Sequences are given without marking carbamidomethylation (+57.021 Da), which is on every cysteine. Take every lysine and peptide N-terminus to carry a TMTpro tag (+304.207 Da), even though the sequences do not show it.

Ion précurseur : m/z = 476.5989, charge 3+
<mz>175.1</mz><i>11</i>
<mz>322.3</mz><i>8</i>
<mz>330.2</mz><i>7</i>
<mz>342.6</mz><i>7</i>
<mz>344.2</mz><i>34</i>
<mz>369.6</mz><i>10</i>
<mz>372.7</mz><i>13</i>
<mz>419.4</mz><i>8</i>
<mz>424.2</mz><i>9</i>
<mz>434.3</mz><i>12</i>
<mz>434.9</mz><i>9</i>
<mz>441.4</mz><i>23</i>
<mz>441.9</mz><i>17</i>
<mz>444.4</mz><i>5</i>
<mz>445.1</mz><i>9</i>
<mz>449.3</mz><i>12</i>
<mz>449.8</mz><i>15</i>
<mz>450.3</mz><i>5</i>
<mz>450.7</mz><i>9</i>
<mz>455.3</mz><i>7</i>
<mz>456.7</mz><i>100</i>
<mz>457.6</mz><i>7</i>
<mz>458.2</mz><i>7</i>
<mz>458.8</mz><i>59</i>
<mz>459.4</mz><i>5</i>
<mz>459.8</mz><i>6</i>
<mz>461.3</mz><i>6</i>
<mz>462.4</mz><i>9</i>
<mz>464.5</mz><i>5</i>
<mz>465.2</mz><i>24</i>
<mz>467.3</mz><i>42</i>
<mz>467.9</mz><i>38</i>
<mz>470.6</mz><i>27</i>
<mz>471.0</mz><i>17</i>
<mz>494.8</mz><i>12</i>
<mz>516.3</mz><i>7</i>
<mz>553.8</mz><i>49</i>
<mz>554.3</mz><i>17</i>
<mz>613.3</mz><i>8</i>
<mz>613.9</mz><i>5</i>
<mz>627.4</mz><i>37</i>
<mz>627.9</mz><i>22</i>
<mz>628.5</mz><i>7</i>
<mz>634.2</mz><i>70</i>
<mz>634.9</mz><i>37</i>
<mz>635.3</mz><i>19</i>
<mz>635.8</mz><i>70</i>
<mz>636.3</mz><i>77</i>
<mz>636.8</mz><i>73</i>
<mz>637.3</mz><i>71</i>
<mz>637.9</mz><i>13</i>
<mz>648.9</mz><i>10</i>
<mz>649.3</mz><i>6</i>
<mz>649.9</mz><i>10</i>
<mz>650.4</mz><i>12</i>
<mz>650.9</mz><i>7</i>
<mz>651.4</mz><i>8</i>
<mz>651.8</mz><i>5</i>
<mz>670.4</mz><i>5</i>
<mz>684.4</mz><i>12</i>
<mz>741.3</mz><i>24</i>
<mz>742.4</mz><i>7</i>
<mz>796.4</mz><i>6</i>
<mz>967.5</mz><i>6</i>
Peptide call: RPEGPAGHFR
Match probability: 99%
Monoisotopic mass: 1426.7754 Da; Share of listed intensity explained: 27%; Backbone bonds with an ion: 6 of 9; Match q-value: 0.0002; Order not shown by the fragments: P2-E3, P5-A6, G7-H8
Assignments: {"y1": 175.1, "y2": 322.3, "y6 2+": 342.6, "b3 2+": 344.2, "b4 2+": 372.7, "b6 2+": 456.7, "b1": 461.3, "prec-H2O 3+": 470.6, "y4": 516.3, "b8 2+": 553.8, "b9 2+": 627.4, "b3-NH3": 670.4, "y6": 684.4, "y7": 741.3, "y7 iso1": 742.4, "y9": 967.5}

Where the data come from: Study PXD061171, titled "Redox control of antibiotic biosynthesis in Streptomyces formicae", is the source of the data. Sample: Streptomyces formicae. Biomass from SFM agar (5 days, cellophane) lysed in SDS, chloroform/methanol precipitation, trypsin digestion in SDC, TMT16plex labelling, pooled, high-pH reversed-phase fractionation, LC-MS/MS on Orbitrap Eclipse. Sample conditions: material: whole-cell biomass; medium: SFM agar; time: 5 days growth. Digestion was done with trypsin. For these measurements the instrument was Orbitrap Eclipse and fragmentation was done by CID. Low-resolution MS/MS; allow 0.5 m/z on fragment masses.